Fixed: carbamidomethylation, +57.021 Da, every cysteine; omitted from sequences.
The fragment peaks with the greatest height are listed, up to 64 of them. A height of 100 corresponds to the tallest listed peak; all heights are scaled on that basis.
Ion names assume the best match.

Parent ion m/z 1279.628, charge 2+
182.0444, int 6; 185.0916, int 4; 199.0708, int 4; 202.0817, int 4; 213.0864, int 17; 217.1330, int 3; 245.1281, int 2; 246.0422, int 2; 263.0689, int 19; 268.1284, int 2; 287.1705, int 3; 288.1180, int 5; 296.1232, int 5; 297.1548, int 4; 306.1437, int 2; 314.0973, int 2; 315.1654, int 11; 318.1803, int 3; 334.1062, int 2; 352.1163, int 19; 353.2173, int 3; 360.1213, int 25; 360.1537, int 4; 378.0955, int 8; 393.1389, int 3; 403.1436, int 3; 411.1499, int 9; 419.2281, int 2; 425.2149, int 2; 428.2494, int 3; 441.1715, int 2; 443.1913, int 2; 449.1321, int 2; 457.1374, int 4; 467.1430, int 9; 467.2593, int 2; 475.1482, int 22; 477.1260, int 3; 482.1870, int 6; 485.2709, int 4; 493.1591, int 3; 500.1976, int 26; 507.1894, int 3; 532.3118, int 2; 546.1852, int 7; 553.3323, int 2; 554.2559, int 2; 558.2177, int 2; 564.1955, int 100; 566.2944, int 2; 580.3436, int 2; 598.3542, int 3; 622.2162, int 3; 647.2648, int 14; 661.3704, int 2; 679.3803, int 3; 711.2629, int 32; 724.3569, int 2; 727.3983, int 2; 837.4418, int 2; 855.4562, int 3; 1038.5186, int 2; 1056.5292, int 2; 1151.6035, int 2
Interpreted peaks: internal-PD-CO at 185.09 | b2 at 202.08 | internal-PD at 213.09 | internal-FP-CO at 217.13 | internal-FP at 245.13 | internal-DM(+15.99) at 263.07 | a3 at 287.17 | y3-CH4SO at 288.12 | b3-H2O at 297.15 | internal-FTG at 306.14 | b3 at 315.17 | internal-GFL at 318.18 | y3-H2O at 334.11 | y3 at 352.12 | internal-PDM(+15.99) at 360.12 | internal-FPD at 360.15 | internal-DM(+15.99)D at 378.10 | y4-CH4SO at 403.14 | internal-IFTG at 419.23 | b4 at 428.25 | y4-H2O at 449.13 | y4 at 467.14 | b5-H2O at 467.26 | internal-PDM(+15.99)D at 475.15 | b5 at 485.27 | y5-CH4SO at 500.20 | internal-FPDM(+15.99) at 507.19 | y5-H2O at 546.19 | y5 at 564.20 | b6-H2O at 580.34 | b6 at 598.35 | y6-CH4SO at 647.26 | y6 at 711.26 | b7 at 727.40 | b9-H2O at 837.44 | b9 at 855.46 | b11-H2O at 1038.52 | b11 at 1056.53 | b12-H2O at 1151.60
ID: NSLLGIEGANSIFTGFLLFPDM(+15.99)DA
Probability correct: 99%
Also possible: none found
Mods: oxidation on M22; Calculated mass: 2557.2410 Da; Intensity explained: 83%; Backbone bonds with an ion: 12 of 23; Residues whose order the peaks leave open: N1-S2, G8-A9, N10-S11, I12-L18, M22-A24

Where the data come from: The peptides result from digestion with trypsin. Measured on Q Exactive.